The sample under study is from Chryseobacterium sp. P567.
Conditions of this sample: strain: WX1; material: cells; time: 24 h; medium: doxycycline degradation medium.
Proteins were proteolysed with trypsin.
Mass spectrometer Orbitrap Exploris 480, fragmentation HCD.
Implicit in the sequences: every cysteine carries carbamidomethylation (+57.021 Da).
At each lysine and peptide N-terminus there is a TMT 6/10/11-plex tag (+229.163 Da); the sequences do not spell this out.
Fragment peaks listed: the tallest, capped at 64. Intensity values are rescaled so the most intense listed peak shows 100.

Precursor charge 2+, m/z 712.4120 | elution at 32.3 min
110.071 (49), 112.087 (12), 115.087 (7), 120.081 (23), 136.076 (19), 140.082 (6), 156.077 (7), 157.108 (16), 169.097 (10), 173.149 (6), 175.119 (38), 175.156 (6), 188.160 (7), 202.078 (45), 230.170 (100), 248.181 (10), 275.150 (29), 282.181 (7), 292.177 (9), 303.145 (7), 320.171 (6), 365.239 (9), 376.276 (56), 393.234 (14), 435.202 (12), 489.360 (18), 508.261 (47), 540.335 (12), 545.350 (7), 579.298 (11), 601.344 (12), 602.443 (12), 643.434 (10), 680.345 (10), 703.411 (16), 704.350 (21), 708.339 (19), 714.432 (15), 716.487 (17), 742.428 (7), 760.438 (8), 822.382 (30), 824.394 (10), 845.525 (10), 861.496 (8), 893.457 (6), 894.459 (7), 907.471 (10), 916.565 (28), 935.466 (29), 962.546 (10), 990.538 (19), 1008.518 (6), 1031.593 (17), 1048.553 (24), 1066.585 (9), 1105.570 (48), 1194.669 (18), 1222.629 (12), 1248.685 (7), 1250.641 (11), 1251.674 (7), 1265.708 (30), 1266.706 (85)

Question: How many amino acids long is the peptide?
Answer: It has 8 residues.

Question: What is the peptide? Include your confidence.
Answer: {"YN[Deamidated]AENLLK": "99%"}

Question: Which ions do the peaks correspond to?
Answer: 230.170 is cleaved tag, 376.276 is y1, 508.261 is b2, 822.382 is b5, 935.466 is b6, 916.565 is y6, 1048.553 is b7, 708.339 is b4, 136.076 is Y immonium, 489.360 is y2, 716.487 is y4, 1031.593 is y7, 703.411 is p-18^2, 393.234 is b1, 602.443 is y3, 579.298 is b3, 907.471 is a6, 680.345 is a4, 845.525 is y5, 365.239 is a1

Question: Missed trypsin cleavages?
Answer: No site was missed.

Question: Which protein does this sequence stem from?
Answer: Alkaline phosphatase family protein (EU348_02420, A0A411DI81, Chryseobacterium indologenes), residues 61 to 68; it is shared, with other genes numbering 3.

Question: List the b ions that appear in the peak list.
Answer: b1, b2, b3, b4, b5, b6 and b7.